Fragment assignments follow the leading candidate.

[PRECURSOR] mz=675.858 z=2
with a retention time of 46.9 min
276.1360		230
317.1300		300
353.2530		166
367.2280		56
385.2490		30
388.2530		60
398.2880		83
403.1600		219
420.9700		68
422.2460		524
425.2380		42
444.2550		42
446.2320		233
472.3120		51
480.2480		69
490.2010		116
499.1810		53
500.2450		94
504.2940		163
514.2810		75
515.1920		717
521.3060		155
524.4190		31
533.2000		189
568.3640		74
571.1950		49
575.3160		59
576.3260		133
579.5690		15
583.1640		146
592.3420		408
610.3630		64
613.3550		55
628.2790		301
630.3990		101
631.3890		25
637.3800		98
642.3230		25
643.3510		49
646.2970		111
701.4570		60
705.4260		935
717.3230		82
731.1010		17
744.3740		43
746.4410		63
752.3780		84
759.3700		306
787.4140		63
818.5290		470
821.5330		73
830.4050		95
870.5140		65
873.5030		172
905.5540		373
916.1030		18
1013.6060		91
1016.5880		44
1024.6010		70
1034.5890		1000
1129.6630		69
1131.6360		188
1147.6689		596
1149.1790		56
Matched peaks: 521.3060 (y4) | 592.3420 (y5) | 752.3780 (y6) | 759.3700 (b6) | 830.4050 (b7) | 575.3160 (y5-NH3)
Peptide call: DILKEC(cam)ANFIK, probability 90%
Modified residues: carbamidomethylation on C6
Calculated monoisotopic mass: 1349.7013 Da
Explained intensity: 11%
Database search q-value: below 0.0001
Source protein: Semaphorin-3A (SEMA3A, Q14563)
Residues: 109-119
Observed mass: 1349.701 Da
Stretches of unproven order: D1-E5, N8-K11

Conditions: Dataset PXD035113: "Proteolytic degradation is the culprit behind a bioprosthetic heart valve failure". The sample was taken from Homo sapiens. The digest was prepared with trypsin. Acquisition was done on maXis.